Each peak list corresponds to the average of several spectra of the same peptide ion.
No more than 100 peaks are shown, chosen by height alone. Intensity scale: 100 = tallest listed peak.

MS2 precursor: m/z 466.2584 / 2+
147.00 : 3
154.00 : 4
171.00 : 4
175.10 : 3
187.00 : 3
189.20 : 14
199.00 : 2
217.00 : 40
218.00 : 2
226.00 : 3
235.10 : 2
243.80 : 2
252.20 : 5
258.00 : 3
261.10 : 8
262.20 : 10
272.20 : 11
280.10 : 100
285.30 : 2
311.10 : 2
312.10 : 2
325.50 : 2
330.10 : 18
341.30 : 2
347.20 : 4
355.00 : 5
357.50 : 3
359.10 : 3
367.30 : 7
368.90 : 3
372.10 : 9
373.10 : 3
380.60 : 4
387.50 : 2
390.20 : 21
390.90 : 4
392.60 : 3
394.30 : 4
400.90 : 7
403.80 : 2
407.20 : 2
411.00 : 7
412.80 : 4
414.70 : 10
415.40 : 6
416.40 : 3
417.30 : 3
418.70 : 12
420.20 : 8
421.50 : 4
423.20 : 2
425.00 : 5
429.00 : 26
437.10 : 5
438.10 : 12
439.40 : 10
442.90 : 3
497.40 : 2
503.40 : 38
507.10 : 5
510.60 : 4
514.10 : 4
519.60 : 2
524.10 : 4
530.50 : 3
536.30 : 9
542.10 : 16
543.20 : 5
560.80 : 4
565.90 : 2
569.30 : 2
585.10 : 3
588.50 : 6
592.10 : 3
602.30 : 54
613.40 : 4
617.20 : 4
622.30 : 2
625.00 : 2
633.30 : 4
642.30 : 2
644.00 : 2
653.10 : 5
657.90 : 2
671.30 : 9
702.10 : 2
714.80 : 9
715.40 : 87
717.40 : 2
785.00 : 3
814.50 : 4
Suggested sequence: SEIVLENK
P(correct): 99%
Mods: none; Chemical formula: C40H70N10O15; Matched intensity: 38%; Cleavages seen: 6 of 7; From protein: Multisite-specific tRNA:(cytosine-C(5))-methyltransferase trm4b (trm4b, O13935); Location: 19-26; Order not fixed by the main ion series: S1-E2
Matched peaks:
147.00: y1
199.00: b2-H2O
217.00: b2
261.10: y2
312.10: b3-H2O
330.10: b3
372.10: y3-H2O
390.20: y3
503.40: y4
602.30: y5
671.30: b6
715.40: y6

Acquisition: organism=Schizosaccharomyces pombe. Ions fragmented via CID. Expect fragment mass errors of up to 0.5 m/z.